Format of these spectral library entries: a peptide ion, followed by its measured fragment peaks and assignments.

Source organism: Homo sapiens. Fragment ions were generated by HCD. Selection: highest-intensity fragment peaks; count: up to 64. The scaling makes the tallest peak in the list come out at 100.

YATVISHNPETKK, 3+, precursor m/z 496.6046
110.073	7	imm(H)
111.046	7	?
129.056	13	?
129.103	32	y(1)-H2O
130.088	6	y(1)-NH3
136.077	100	imm(Y)
141.104	4	?
147.066	4	?
147.115	14	y(1)
173.094	5	internal-AT
173.130	34	internal-TV-CO
175.121	6	?
201.125	19	internal-TV
207.115	64	a(2)
225.101	4	internal-SH
226.158	4	?
230.152	5	internal-TK
235.110	34	b(2)
254.152	4	?
255.021	6	?
275.211	4	y(2)
311.265	4	?
353.187	5	?
376.257	6	y(3)
394.250	6	?
420.263	30	?
427.234	5	y(7)++
435.225	4	b(4)
435.730	8	?
438.274	55	?
452.231	5	internal-ISHN
454.978	15	?
455.971	6	?
465.960	5	?
470.751	18	y(8)++
471.253	18	y(8)++ isotope
487.746	6	?
490.601	6	parent-H2O+++
490.939	6	parent-H2O+++ isotope
504.270	15	?
506.984	5	?
510.267	26	?
527.294	60	y(9)++
576.829	24	y(10)++
587.289	4	?
591.872	4	?
602.353	24	y(5)
614.382	4	?
618.346	6	y(11)-H2O++
627.353	88	y(11)++
644.861	5	?
651.859	18	?
652.349	5	?
653.866	23	y(12)-H2O++
662.873	49	y(12)++
680.330	5	?
716.391	21	?
802.432	5	?
840.455	5	?
853.454	6	y(7)
940.490	26	y(8)
949.481	5	?
1053.584	17	y(9)
1054.558	5	?
P(correct): 0.99